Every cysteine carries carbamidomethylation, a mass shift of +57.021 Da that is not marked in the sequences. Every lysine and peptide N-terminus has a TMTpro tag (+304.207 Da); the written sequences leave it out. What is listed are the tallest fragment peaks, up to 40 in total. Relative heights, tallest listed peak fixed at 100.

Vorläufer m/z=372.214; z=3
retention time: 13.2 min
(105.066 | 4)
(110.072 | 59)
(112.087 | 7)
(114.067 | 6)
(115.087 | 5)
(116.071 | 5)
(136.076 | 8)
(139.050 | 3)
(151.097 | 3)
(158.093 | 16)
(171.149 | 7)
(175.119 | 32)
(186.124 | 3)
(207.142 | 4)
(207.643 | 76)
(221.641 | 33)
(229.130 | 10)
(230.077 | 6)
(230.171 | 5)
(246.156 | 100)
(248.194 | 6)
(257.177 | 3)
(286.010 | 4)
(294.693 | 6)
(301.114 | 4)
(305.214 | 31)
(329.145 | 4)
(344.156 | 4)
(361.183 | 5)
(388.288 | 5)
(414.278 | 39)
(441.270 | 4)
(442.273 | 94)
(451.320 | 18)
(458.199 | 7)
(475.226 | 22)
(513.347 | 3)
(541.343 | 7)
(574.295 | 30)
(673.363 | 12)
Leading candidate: HVVNDAR
P(correct): 99%
PTMs: only the fixed ones; Elemental formula: C41[13C]7H80N14[15N]2O14; Bond coverage: 6 of 6
Ions assigned: {"175.119": "y1", "246.156": "y2", "361.183": "y3", "475.226": "y4", "574.295": "y5", "673.363": "y6", "442.273": "b1", "221.641": "b1++", "541.343": "b2", "158.093": "y1-NH3", "229.130": "y2-NH3", "344.156": "y3-NH3", "458.199": "y4-NH3", "414.278": "a1", "513.347": "a2", "230.077": "internal ND", "301.114": "internal NDA", "329.145": "internal VND", "110.072": "immonium H", "112.087": "immonium R-NH3", "305.214": "whole tag"}

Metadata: Sample from Arabidopsis thaliana. Experimental condition: material: seedlings; medium: MS solid medium. Protease for the digest: trypsin. Instrument = Q Exactive HF; fragmentation = HCD.